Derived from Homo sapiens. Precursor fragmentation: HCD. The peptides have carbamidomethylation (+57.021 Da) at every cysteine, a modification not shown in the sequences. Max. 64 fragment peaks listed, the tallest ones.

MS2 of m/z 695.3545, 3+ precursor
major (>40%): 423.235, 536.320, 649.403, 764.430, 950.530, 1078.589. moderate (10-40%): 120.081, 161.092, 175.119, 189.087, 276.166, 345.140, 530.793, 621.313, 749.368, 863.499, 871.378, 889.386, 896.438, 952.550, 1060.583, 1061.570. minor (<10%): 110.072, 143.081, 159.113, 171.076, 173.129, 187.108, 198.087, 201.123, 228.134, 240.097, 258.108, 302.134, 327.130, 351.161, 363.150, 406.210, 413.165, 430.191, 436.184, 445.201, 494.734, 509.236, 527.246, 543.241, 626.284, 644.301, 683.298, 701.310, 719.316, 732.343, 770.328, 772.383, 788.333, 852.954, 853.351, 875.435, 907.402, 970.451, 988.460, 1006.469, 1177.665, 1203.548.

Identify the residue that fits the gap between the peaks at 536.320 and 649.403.
The interval measures 113.083 and matches leucine or isoleucine (L/I), residue mass 113.084.

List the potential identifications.
TSSSPTTGSTVQSVDLIFTR
Estimated confidence: 0.99
Other contenders: none close

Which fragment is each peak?
120.081 = immonium F, 159.113 = int SV-CO, 161.092 = a2, 171.076 = b2-H2O, 173.129 = int TV-CO, 175.119 = y1, 187.108 = int SV, 189.087 = b2, 201.123 = int TV, 228.134 = int VQ, 258.108 = b3-H2O, 276.166 = y2, 302.134 = int SVD, 345.140 = b4-H2O, 363.150 = b4, 406.210 = y3-NH3, 423.235 = y3, 430.191 = int QSVD, 530.793 = y9-H2O(2+), 536.320 = y4, 543.241 = b6-H2O, 649.403 = y5, 701.310 = b8-H2O, 719.316 = b8, 764.430 = y6, 863.499 = y7, 889.386 = b10-H2O, 907.402 = b10, 950.530 = y8, 988.460 = b11-H2O, 1006.469 = b11, 1060.583 = y9-H2O, 1061.570 = y9-NH3, 1078.589 = y9, 1177.665 = y10, 1203.548 = b13-H2O

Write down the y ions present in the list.
y1, y2, y3, y4, y5, y6, y7, y8, y9 and y10.

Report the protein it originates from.
RWD domain-containing protein 2B (RWDD2B, P57060), residues 170 to 189.